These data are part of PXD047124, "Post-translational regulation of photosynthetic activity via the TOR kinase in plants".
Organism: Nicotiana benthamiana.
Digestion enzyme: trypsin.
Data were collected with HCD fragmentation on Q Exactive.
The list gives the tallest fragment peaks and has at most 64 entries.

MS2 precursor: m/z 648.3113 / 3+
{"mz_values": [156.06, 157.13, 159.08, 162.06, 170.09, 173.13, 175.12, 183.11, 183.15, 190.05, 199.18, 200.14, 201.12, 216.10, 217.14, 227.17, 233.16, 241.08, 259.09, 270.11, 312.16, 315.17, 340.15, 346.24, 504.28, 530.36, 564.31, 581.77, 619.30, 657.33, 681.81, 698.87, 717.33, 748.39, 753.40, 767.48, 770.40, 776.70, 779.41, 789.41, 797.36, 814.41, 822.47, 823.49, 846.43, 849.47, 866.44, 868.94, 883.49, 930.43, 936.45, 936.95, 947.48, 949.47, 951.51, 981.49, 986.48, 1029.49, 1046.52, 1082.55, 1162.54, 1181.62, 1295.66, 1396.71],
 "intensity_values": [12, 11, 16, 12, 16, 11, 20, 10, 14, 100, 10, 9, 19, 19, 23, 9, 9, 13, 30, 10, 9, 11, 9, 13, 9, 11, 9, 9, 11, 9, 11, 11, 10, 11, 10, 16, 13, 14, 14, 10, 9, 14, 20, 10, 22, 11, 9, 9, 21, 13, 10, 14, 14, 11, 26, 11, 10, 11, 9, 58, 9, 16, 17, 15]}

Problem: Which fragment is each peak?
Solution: 346.24 is y3 +AKK, 530.36 is y5 +AI, 822.47 is y7 +YE, 951.51 is y8 +E, 1082.55 is y9 +M, 1181.62 is y10 +V, 1295.66 is y11 +N, 1396.71 is y12 +T, 698.87 is y12^2+, 748.39 is y13^2+ +V, 190.05 is b1 +[Acetyl]-M[Oxidation], 797.36 is b7-64, 162.06 is a1, 315.17 is VTN internal

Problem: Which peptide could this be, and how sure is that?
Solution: [Acetyl]-M[Oxidation]EEVTNVMEYEAIAKK
Probability correct: 99%
Other candidates: none found

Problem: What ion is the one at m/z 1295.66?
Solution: The ion observed at m/z 1295.66 is y11. It represents the last 11 residues (NVMEYEAIAKK), charge 1+.

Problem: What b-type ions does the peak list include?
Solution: b1.

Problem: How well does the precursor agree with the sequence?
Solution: Compared with the calculated m/z (648.3094), the error amounts to +2.9 ppm.